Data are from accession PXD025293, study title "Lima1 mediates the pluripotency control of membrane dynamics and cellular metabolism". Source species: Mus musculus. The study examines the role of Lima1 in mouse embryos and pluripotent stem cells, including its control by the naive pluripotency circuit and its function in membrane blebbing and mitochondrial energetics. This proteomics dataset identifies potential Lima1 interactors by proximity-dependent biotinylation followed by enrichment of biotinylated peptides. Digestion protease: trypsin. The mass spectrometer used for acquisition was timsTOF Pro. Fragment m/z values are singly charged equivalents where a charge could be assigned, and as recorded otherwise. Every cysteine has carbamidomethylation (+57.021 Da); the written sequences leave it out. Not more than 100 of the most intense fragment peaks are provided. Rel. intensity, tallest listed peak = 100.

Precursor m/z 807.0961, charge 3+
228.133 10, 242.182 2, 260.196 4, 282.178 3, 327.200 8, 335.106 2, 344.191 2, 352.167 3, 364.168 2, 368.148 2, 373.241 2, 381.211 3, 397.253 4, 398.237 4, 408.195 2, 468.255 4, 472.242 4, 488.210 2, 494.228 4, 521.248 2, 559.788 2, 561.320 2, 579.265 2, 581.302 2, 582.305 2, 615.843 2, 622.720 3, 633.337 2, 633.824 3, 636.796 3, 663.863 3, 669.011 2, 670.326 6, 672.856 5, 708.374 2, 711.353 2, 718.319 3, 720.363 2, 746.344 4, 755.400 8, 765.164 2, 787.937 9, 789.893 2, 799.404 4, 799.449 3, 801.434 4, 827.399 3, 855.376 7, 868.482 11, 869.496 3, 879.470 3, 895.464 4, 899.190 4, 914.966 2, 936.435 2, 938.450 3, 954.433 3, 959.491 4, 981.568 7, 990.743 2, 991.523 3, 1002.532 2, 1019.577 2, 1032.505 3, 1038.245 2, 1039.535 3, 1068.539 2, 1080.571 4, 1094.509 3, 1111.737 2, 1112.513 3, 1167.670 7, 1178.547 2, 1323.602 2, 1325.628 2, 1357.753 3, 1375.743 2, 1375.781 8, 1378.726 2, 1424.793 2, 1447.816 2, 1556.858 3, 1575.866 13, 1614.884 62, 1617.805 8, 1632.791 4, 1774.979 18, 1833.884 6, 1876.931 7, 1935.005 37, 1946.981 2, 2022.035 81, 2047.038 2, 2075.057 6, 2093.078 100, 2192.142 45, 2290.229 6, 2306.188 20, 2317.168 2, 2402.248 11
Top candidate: INVASCSLGAAHASVILTQEHLK (confidence 99%)
Modifications: only the fixed ones; Formula: C104H175N31O33S; Error: -1.0 ppm; Intensity explained: 61%; Source protein: Isobutyryl-CoA dehydrogenase, mitochondrial (Acad8, Q9D7B6); Species: Mus musculus; Stretches of unproven order: S7-L8, G9-A11, H12-A13, T18-E20, L22-K23
Fragment annotation:
y2 260.196
y3 397.253
y6 755.400
y7 868.482
y8 981.568
y10 1167.670
y12 1375.781
y15^2 787.937
y17 1774.979
y18 1935.005
y19 2022.035
y20 2093.078
y21 2192.142
y22 2306.188
b2 228.133
b3 327.200
b4 398.237
b14^2 670.326
y12-H2O 1357.753
y15-H2O 1556.858
y17-NH3^2 879.470
y18-NH3^2 959.491
y19-H2O^2 1002.532
y20-H2O 2075.057
b4-NH3 381.211
b8-H2O 827.399
b15-NH3^2 711.353
b19-NH3 1876.931
int. LTQE 472.242